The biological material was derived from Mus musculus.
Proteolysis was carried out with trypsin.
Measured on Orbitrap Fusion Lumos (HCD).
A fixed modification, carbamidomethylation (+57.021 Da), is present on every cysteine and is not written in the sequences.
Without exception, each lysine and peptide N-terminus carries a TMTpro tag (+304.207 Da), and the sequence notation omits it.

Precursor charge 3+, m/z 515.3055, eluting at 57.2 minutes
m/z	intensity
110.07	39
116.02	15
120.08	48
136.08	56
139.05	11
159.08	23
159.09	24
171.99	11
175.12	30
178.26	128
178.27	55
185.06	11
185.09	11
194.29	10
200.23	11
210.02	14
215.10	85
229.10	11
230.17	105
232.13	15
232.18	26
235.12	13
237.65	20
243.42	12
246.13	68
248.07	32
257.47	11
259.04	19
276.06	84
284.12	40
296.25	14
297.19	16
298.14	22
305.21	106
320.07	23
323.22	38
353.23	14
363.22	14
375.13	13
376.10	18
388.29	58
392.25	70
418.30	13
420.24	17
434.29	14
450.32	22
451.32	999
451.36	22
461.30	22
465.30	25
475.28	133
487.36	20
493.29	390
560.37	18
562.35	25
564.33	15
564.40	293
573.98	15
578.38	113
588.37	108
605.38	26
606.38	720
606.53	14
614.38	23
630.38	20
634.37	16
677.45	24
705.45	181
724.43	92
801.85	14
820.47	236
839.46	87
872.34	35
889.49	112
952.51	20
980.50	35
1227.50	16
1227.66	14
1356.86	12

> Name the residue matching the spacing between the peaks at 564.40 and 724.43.
The distance between the peaks is 160.03, which fits the residue mass of cysteine (C) with carbamidomethylation, 160.03.

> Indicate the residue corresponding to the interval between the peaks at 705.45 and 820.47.
The gap equals 115.02 and corresponds to aspartate (D), which has a residue mass of 115.03.

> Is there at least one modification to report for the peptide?
None.

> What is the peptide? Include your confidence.
STIVDCLK
Est. probability: 99%
Next best: none in contention

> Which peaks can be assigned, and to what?
y1 +K: 451.32
y2 +L: 564.40
y3 +C: 724.43
y4 +D: 839.46
b1 +S: 392.25
b2 +T: 493.29
b3 +I: 606.38
b4 +V: 705.45
b5 +D: 820.47
b6 +C: 980.50
y1-NH3: 434.29
b2-H2O: 475.28
b3-H2O: 588.37
a2: 465.30
a3: 578.38
a4: 677.45
a6: 952.51
int(VD): 215.10
int(DC-CO): 248.07
int(DC): 276.06
int(VDC): 375.13
intact tag: 305.21

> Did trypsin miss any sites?
None.

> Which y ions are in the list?
y1, y2, y3 and y4.

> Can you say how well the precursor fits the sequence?
Taking 515.3052 as the calculated m/z, the error equals +0.7 ppm.

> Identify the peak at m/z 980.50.
Ion b6 is the peak at m/z 980.50: the first 6 residues (STIVDC), charge 1+.